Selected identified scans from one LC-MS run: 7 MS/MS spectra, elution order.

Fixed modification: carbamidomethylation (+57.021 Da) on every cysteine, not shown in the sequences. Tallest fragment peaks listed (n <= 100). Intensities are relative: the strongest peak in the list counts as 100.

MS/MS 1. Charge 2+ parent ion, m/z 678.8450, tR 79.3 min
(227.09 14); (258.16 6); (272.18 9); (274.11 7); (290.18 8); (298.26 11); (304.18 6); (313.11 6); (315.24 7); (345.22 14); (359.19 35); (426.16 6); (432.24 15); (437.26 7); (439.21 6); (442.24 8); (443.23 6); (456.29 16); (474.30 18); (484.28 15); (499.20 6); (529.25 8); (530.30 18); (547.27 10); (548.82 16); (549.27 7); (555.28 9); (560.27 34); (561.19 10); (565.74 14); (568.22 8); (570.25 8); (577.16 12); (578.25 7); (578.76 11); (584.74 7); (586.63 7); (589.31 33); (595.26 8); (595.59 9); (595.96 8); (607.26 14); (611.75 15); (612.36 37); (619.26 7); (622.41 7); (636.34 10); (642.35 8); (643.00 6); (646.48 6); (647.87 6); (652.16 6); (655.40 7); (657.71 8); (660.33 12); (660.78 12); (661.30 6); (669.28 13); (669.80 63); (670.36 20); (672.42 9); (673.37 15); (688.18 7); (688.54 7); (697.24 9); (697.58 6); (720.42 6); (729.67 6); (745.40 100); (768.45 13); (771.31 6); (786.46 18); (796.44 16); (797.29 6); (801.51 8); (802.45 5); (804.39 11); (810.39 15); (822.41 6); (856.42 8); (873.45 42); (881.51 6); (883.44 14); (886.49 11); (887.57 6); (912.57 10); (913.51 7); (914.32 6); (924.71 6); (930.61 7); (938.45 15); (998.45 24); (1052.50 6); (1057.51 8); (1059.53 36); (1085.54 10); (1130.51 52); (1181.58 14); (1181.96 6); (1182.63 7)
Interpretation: LLAWQGVDDPSR
Confidence: 99%
Alternatives: n/a
Chemical formula: C60H93N17O19; Monoisotopic mass: 1355.6834 Da
Annotation:
ion	m/z
y3+	359.19
y4+	474.30
y5+	589.31
y7+	745.40
y8+	873.45
y8++	437.26
y9+	1059.53
y9++	530.30
y10+	1130.51
y10++	565.74
y11++	622.41
b2+	227.09
b3+	298.26
b4+	484.28
b5+	612.36
b7+	768.45
b8+	883.44
b9+	998.45
b11+	1182.63
y8-NH3+	856.42
b5-NH3+	595.26
a4+ or y4-H2O+	456.29
precursor-H2O++	669.80

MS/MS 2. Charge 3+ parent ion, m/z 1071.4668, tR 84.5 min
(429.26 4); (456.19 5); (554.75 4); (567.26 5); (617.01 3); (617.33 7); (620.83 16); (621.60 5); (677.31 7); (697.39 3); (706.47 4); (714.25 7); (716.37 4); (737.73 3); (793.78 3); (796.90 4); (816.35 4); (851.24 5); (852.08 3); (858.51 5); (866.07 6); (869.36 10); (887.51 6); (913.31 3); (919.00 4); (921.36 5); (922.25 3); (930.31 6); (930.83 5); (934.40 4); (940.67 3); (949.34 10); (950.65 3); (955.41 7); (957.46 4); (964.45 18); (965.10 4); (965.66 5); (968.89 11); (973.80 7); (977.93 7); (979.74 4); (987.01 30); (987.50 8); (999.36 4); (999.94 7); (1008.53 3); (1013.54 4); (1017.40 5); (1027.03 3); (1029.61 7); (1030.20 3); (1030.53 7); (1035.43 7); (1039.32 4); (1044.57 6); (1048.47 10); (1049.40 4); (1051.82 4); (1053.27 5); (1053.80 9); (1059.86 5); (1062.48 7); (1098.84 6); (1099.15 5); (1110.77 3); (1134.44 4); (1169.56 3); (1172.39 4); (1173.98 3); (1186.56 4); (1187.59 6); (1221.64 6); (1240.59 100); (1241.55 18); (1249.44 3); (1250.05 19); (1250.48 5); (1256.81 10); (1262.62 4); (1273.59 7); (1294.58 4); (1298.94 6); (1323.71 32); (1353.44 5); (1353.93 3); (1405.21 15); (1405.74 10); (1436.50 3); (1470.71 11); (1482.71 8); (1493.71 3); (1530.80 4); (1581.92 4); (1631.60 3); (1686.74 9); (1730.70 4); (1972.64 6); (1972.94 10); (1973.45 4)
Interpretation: SGQMYFGSSATGDRGEVELPGGGQQVGMDSHA
Confidence: 99%
Alternatives: n/a
Chemical formula: C132H202N40O50S2; Monoisotopic mass: 3211.3935 Da
Annotation:
ion	m/z
y4+	429.26
y6+	617.33
y7+	716.37
y10+	1029.61
y13+	1240.59
y13++	620.83
y15+	1482.71
y16+	1581.92
y21++	1048.47
y22++	1099.15
y25++	1221.64
y26++	1250.05
y27++	1323.71
y28++	1405.21
y29++	1470.71
b5+	567.26
b6+	714.25
b8+	858.51
b16+	1631.60
b16++	816.35
b17+	1730.70
b17++	866.07
b19+	1972.94
b19++	987.01
b30++	1493.71
y9-NH3+	955.41
y13+ M+1	1241.55

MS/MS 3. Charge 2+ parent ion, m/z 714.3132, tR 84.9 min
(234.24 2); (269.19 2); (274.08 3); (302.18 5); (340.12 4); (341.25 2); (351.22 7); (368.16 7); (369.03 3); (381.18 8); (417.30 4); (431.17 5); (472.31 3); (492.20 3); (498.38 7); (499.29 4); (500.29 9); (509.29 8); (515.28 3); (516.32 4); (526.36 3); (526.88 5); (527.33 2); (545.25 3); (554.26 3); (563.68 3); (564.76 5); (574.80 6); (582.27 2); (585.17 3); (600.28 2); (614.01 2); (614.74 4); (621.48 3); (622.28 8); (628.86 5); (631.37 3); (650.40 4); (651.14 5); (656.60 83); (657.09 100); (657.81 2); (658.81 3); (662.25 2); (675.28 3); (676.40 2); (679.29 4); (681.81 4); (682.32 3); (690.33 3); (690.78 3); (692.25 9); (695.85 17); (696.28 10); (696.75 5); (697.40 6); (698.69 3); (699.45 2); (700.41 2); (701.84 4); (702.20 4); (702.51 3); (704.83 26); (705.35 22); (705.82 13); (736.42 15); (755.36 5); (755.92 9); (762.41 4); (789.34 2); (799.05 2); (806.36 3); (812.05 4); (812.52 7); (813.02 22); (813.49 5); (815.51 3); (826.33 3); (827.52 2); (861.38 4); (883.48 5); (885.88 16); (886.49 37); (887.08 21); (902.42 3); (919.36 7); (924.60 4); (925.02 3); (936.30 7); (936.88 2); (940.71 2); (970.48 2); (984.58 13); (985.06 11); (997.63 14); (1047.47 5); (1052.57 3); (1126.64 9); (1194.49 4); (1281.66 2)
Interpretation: DWENFNLQM[+15.9949]SK
Confidence: 99%
Alternatives: n/a
Chemical formula: C62H90N16O21S; Monoisotopic mass: 1426.6187 Da
Annotation:
ion	m/z
y2+	234.24
y3+	381.18
y4+	509.29
y5+	622.28
y6+	736.42
y7+	883.48
y8+	997.63
y9+	1126.64
y10++	657.09
b2+	302.18
b3+	431.17
b4+	545.25
b5+	692.25
b6+	806.36
b7+	919.36
b8+	1047.47
b9+	1194.49
b10+	1281.66
b5-NH3+	675.28
b6-NH3+	789.34
b7-NH3+	902.42
a2+	274.08
precursor-H2O++	705.35

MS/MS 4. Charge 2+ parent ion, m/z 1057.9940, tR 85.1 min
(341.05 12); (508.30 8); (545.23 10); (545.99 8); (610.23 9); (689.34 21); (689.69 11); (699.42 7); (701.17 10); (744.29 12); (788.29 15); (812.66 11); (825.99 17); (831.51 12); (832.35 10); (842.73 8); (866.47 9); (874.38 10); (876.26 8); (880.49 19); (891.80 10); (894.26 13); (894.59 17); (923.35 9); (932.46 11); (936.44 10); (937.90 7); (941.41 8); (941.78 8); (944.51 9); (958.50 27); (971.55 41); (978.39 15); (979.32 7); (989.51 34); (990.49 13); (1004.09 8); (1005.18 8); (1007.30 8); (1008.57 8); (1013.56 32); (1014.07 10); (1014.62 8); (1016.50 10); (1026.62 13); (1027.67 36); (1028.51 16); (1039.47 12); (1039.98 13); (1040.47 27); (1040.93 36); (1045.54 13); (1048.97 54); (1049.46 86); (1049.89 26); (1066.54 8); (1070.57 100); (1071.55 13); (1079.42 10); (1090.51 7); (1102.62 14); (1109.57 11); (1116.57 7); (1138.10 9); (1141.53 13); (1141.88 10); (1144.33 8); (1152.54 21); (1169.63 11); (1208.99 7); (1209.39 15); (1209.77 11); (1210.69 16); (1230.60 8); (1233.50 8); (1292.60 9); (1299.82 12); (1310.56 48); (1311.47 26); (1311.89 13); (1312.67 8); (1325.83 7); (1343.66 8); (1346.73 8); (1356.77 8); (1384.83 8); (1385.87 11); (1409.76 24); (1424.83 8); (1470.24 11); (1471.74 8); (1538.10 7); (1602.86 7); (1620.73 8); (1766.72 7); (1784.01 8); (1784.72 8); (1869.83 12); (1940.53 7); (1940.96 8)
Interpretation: QLDYWVTGYGTGGTFHGAGK
Confidence: 90%
Alternatives: n/a
Chemical formula: C97H135N25O29; Monoisotopic mass: 2113.9858 Da
Annotation:
ion	m/z
y9+	831.51
y10+	932.46
y11+	989.51
y12+	1152.54
y14+	1310.56
y15+	1409.76
y18++	937.90
y7-H2O+	699.42
y14-H2O+	1292.60
b5-NH3+	689.34
b6-NH3+	788.29
b9-NH3+	1109.57
b16-NH3+	1766.72
a14+	1471.74
precursor-H2O++	1049.46
y11+ M+1	990.49
y14+ M+1	1311.47

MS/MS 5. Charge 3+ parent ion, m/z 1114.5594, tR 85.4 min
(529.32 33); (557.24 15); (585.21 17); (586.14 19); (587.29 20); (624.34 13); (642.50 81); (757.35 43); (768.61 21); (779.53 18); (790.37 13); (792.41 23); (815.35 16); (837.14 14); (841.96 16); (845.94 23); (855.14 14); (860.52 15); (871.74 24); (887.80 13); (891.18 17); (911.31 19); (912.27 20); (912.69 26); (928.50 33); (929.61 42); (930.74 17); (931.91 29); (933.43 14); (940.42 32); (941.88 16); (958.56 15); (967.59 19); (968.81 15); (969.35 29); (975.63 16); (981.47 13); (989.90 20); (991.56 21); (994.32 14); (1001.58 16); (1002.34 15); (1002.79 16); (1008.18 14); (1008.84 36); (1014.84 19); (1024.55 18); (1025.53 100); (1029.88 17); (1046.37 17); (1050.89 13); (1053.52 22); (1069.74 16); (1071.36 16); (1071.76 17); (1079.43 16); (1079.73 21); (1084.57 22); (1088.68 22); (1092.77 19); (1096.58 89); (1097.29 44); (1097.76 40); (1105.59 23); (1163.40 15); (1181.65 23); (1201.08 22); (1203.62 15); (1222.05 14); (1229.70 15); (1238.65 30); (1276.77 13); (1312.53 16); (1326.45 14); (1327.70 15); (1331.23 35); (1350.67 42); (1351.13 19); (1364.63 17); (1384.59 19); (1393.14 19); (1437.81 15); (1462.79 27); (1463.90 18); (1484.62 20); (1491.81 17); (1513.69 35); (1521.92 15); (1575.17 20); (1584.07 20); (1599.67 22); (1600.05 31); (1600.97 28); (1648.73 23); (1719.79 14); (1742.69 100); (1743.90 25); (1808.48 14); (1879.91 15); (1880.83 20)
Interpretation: ALDAPNVGKDAVVLVHPTCGPTQEDDIPGTVR
Confidence: 99%
Alternatives: n/a
Chemical formula: C143H233N41O49S; Monoisotopic mass: 3340.6722 Da
Annotation:
ion	m/z
y5+	529.32
y6+	642.50
y7+	757.35
y9+	1001.58
y12+	1327.70
y13+	1384.59
y16+	1742.69
y17+	1879.91
y17++	940.42
y19++	1046.37
y23++	1238.65
y25++	1331.23
y27++	1437.81
y29++	1521.92
b10+	981.47
b15+	1462.79
b16+	1600.05
b20++	1008.18
b26++	1350.67
b29++	1484.62
y6-H2O+	624.34
y18++ or b29+++	989.90
b15+ M+1	1463.90
b16+ M+1	1600.97
y17+ M+1	1880.83

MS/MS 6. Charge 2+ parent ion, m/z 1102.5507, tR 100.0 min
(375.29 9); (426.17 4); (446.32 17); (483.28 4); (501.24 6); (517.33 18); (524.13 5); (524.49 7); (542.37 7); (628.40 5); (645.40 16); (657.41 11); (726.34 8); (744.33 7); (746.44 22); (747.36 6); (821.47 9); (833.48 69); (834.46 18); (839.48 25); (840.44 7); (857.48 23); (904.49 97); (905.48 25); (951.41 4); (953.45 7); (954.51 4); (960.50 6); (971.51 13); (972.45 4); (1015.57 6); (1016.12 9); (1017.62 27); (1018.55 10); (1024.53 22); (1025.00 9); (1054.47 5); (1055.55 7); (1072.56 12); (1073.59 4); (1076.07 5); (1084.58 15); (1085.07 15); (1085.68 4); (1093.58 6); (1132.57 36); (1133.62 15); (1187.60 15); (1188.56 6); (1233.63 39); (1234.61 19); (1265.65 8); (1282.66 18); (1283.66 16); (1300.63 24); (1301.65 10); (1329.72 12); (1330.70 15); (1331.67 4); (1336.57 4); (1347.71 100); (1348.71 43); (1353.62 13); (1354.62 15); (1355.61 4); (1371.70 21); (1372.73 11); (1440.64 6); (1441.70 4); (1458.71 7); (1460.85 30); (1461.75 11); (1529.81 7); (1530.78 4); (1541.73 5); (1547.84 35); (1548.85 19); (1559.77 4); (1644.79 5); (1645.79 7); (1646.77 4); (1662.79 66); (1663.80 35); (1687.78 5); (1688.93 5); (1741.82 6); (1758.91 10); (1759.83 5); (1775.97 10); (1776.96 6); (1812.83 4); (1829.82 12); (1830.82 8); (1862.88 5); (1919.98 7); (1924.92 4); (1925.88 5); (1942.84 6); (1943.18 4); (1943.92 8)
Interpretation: GVQGSIDSLNTDIASTQAALDK
Confidence: 99%
Alternatives: n/a
Chemical formula: C91H154N26O37; Monoisotopic mass: 2203.0968 Da
Annotation:
ion	m/z
y3+	375.29
y4+	446.32
y5+	517.33
y6+	645.40
y7+	746.44
y8+	833.48
y9+	904.49
y10+	1017.62
y11+	1132.57
y12+	1233.63
y13+	1347.71
y14+	1460.85
y15+	1547.84
y16+	1662.79
y17+	1775.97
y18+	1862.88
y19+	1919.98
y19++	960.50
y20++	1024.53
b6+	542.37
b7+	657.41
b8+	744.33
b9+	857.48
b10+	971.51
b11+	1072.56
b12+	1187.60
b13+	1300.63
b14+	1371.70
b15+	1458.71
b16+	1559.77
b17+	1687.78
b18+	1758.91
b19+	1829.82
y6-NH3+	628.40
y13-H2O+	1329.72
y13-NH3+	1330.70
y15-H2O+	1529.81
y16-H2O+	1644.79
y16-NH3+	1645.79
y20-H2O++	1015.57
b8-H2O+	726.34
b9-H2O+	839.48
b10-H2O+	953.45
b11-H2O+	1054.47
b11-NH3+	1055.55
b13-H2O+	1282.66
b14-H2O+	1353.62
b14-NH3+	1354.62
b15-H2O+	1440.64
b16-H2O+	1541.73
b18-NH3+	1741.82
b19-NH3+	1812.83
b20-H2O+	1924.92
b20-NH3+	1925.88
precursor-H2O++	1093.58
y7+ M+1	747.36
y8+ M+1	834.46
y9+ M+1	905.48
b10+ M+1	972.45
y10+ M+1	1018.55
b11+ M+1	1073.59
y11+ M+1	1133.62
b12+ M+1	1188.56
y12+ M+1	1234.61
b13+ M+1	1301.65
y13-NH3+ M+1	1331.67
y13+ M+1	1348.71
b14-NH3+ M+1	1355.61
b14+ M+1	1372.73
y14+ M+1	1461.75
y15+ M+1	1548.85
y16-NH3+ M+1	1646.77
y16+ M+1	1663.80
b17+ M+1	1688.93
b18+ M+1	1759.83
y17+ M+1	1776.96
b19+ M+1	1830.82

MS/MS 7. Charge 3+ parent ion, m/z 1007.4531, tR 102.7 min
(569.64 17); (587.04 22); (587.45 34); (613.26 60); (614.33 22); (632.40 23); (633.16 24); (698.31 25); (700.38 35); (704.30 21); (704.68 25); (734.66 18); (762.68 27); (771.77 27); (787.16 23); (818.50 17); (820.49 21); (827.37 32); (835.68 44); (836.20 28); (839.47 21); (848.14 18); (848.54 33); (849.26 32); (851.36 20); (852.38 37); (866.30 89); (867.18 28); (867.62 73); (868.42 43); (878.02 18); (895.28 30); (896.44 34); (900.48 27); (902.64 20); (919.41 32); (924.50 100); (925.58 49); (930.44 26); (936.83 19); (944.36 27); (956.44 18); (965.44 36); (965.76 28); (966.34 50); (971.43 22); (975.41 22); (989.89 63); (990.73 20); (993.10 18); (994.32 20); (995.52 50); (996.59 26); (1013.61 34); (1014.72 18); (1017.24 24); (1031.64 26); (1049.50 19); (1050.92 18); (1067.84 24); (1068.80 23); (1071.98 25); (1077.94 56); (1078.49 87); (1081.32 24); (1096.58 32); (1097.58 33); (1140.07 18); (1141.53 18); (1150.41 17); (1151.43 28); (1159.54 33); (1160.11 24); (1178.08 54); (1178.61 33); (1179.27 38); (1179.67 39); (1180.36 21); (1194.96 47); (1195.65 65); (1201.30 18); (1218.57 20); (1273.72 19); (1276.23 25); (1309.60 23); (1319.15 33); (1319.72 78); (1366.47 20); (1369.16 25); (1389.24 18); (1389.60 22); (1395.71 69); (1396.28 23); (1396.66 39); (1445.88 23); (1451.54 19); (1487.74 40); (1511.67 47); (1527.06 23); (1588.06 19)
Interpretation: AFAGEGVAYFPAQSNDPTCLGYACNIAR
Confidence: 90%
Alternatives: n/a
Chemical formula: C132H194N36O42S2; Monoisotopic mass: 3019.3593 Da
Annotation:
ion	m/z
y6+	704.30
y7+	867.62
y8+	924.50
y12+	1395.71
y25++	1366.47
b7+	632.40
b9+	866.30
b10+	1013.61
b13+	1309.60
b10-H2O+ or y18-H2O++	995.52
y19++ or b21++	1077.94
y21++ or b23++	1194.96
b9+ M+1	867.18
y7+ M+1	868.42
y8+ M+1	925.58
b10+ M+1	1014.72

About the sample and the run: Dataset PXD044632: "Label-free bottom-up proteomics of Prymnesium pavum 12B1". The sample was taken from Prymnesium parvum. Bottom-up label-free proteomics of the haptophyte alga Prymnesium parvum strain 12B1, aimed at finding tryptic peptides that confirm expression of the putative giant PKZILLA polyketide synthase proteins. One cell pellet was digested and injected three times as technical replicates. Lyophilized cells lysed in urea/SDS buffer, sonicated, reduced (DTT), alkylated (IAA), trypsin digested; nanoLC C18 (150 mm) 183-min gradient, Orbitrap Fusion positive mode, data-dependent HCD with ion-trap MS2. Experimental condition: strain: 12B1; material: lyophilized cell pellet; extract: tryptic peptides (urea/SDS lysate). Protease for the digest: trypsin. The spectra come from Orbitrap Fusion, and fragmentation was by CID. MS2 resolution: low (0.5 m/z tolerance).